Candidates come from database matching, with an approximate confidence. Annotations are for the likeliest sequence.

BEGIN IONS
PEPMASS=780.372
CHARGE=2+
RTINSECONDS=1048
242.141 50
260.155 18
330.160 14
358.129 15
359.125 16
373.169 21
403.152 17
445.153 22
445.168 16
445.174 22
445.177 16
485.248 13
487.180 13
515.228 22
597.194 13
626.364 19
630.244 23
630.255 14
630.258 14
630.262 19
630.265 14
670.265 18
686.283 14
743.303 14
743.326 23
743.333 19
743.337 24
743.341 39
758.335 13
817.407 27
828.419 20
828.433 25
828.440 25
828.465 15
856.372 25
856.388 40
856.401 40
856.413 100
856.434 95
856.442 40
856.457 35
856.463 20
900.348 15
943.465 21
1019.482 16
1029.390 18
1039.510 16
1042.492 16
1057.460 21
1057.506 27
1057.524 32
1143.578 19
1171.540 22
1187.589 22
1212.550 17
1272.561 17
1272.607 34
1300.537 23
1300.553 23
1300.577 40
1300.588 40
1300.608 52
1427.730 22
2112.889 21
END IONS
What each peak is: [(260.155, "y2 +QL"), (817.407, "y7"), (359.125, "b3 +DDQ"), (515.228, "b4 +R"), (630.244, "b5 +D"), (743.333, "b6 +L"), (856.413, "b7 +I"), (943.465, "b8 +S"), (1057.506, "b9 +N"), (1171.540, "b10 +N"), (1300.577, "b11 +E"), (485.248, "y4-18"), (686.283, "y6-18"), (1427.730, "y12-17"), (1039.510, "b9-18"), (828.419, "a7"), (445.168, "SNNE internal")]
Call: DDQRDLISNNEQL
Confidence: secure
Formula: C62H102N20O27
Monoisotopic mass: 1558.7223 Da
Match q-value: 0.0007
Organism: Homo sapiens
Measured neutral mass: 1558.729 Da
Order not shown by the fragments: D1-Q3, Q12-L13

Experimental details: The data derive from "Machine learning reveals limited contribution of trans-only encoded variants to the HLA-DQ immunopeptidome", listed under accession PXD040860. Sampled organism(s): Homo sapiens. The experiment did not involve protease digestion of the sample. For these measurements the instrument was TripleTOF 5600.